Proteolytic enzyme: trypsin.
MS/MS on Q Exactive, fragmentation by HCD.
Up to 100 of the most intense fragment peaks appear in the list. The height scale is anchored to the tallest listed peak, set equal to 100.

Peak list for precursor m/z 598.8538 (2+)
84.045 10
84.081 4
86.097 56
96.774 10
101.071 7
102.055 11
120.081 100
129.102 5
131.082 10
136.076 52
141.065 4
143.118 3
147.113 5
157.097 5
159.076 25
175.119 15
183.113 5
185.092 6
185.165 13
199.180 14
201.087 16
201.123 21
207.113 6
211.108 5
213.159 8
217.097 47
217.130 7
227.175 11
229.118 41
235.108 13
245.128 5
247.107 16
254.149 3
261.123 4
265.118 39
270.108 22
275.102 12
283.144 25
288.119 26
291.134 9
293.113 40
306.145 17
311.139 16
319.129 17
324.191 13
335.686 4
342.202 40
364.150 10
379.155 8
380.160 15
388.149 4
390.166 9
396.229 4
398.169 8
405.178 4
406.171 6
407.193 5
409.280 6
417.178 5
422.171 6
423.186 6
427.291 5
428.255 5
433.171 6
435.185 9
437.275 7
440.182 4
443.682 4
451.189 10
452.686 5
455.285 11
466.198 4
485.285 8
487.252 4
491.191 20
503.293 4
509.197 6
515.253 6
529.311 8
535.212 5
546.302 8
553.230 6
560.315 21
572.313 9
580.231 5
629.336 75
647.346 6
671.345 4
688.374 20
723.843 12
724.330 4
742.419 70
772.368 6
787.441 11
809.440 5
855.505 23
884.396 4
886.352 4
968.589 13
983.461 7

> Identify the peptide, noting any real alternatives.
EVLILGSGPGVR - secure

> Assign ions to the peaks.
m/z 175.119: y1
m/z 485.285: y5
m/z 572.313: y6
m/z 629.336: y7
m/z 742.419: y8
m/z 855.505: y9
m/z 968.589: y10
m/z 229.118: b2
m/z 342.202: b3
m/z 455.285: b4
m/z 211.108: b2-H2O
m/z 324.191: b3-H2O
m/z 437.275: b4-H2O
m/z 102.055: a1
m/z 201.123: a2
m/z 427.291: a4
m/z 254.149: int. PGV
m/z 84.045: immonium E-H2O
m/z 86.097: immonium L/I

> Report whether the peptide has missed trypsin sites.
Zero.